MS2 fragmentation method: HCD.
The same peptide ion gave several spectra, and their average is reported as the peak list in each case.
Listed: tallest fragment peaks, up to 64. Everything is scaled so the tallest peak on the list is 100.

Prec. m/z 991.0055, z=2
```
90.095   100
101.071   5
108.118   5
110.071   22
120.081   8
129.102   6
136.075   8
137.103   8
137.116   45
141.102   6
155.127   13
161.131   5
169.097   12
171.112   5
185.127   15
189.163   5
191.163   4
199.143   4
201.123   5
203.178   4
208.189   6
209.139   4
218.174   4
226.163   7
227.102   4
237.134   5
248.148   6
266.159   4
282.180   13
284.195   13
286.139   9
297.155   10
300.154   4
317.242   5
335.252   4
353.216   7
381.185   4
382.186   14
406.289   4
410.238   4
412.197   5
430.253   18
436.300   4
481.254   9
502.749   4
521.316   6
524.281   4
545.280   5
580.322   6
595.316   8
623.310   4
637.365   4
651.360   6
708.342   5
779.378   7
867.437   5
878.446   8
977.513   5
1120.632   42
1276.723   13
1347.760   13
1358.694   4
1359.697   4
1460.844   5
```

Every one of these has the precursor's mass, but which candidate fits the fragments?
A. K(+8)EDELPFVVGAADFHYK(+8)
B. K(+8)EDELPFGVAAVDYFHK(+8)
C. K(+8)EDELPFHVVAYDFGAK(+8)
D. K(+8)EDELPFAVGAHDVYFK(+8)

K(+8)EDELPFHVVAYDFGAK(+8) (C).

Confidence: 99%
Fragment ions: 137.116 (y1-H2O), 110.071 (H immonium), 430.253 (y4), 382.186 (int(PFH)), 155.127 (y1), 481.254 (int(PFHV)), 120.081 (F immonium), 878.446 (y8), 595.316 (a5), 136.075 (Y immonium), 226.163 (y2), 779.378 (y7), 651.360 (int(PFHVVA)), 580.322 (int(PFHVV)), 248.148 (b2-H2O), 977.513 (y9), 545.280 (y5), 708.342 (y6), 867.437 (b7), 1359.697 (y12 13C), 502.749 (b8++), 266.159 (b2), 381.185 (b3), 1358.694 (y12), 209.139 (y2-NH3), 623.310 (b5)